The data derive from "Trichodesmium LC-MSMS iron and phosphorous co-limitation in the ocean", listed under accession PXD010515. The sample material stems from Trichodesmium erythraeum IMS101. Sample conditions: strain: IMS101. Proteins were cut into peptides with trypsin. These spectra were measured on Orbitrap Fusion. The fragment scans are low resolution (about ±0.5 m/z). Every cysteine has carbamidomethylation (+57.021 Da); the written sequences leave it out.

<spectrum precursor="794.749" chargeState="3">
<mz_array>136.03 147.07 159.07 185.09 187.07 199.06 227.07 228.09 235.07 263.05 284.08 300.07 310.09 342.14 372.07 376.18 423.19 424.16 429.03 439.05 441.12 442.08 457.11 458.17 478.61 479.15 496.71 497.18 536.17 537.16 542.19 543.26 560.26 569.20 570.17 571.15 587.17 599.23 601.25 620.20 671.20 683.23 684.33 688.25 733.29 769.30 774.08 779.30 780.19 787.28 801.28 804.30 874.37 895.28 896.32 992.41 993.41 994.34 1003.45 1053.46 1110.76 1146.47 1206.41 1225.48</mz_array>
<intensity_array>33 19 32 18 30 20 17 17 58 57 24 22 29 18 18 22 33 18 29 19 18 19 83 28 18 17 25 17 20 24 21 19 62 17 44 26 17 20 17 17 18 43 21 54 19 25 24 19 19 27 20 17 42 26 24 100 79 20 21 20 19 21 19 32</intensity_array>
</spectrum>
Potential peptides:
  YVILDEATSALDVPTEEILYK - very strong
Mods: none; Molecular formula: C109H172N22O37; Calculated monoisotopic mass: 2381.2254 Da; Cleavages seen: 10 of 20; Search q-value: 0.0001; Source protein: ABC transporter related (Tery_0331, Q119L9); Location: 469-489; Stretches of unproven order: Y1-V2, L4-E6, T8-L11, D12-P14, T15-E17
Fragment assignments: 992.41: y8 or b9 | 235.07: a2 | 263.05: b2 | 423.19: y3 | 136.03: Imm-Y | 310.09: y2 | 895.28: y7 | 496.71: y8++ or b9++ | 376.18: b3 | 536.17: y4 | 1206.41: y10 | 147.07: y1 | 733.29: b6 | 804.30: b7